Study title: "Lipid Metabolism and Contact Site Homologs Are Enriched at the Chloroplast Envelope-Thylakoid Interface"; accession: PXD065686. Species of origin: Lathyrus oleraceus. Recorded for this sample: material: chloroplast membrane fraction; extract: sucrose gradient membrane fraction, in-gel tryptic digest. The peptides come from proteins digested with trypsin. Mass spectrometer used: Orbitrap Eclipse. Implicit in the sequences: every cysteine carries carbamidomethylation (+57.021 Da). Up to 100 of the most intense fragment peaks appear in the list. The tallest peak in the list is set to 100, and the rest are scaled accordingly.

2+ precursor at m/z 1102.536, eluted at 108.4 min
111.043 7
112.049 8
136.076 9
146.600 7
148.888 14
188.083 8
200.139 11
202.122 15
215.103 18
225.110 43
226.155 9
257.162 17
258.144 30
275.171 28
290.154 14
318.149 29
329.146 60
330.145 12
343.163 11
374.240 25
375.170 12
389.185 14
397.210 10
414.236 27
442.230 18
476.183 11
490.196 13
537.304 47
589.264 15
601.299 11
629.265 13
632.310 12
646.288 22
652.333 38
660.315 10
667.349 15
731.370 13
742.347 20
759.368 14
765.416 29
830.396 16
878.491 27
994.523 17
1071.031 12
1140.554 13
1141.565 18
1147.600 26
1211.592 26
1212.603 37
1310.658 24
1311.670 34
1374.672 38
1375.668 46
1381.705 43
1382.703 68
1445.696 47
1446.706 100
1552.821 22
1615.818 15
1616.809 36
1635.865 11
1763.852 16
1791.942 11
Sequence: VDNIM[+15.9949]GIAYAM[+15.9949]DLLDYVQK (almost certain, 99%)
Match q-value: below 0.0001
Protein match: DUF21 domain-containing protein (KIW84_020221, A0A9D4Y6S5)
Taxon: Pisum sativum
Residues whose order the peaks leave open: V1-D2, M11-D12, Q18-K19
Peaks accounted for: imm(Y) 136.076, b_2 215.103, y_2-H2O 257.162, y_2-NH3 258.144, y_2 275.171, int(IM[+15.9949]G) 318.149, b_3 329.146, int(DNI) 343.163, y_3 374.240, int(NIM[+15.9949]) 375.170, int(M[+15.9949]GIA) 389.185, a_4 414.236, b_4 442.230, int(DNIM[+15.9949]) 490.196, y_4 537.304, b_5 589.264, b_6-NH3 629.265, b_6 646.288, y_5 652.333, b_7-NH3 742.347, b_7 759.368, y_6 765.416, b_8 830.396, y_7 878.491, y_9 1140.554, y_9 M+1 1141.565, y_10-CH4SO 1147.600, y_10 1211.592, y_10 M+1 1212.603, y_11-CH4SO 1310.658, y_11-CH4SO M+1 1311.670, y_11 1374.672, y_11 M+1 1375.668, y_12-CH4SO 1381.705, y_12-CH4SO M+1 1382.703, y_12 1445.696, y_14 1615.818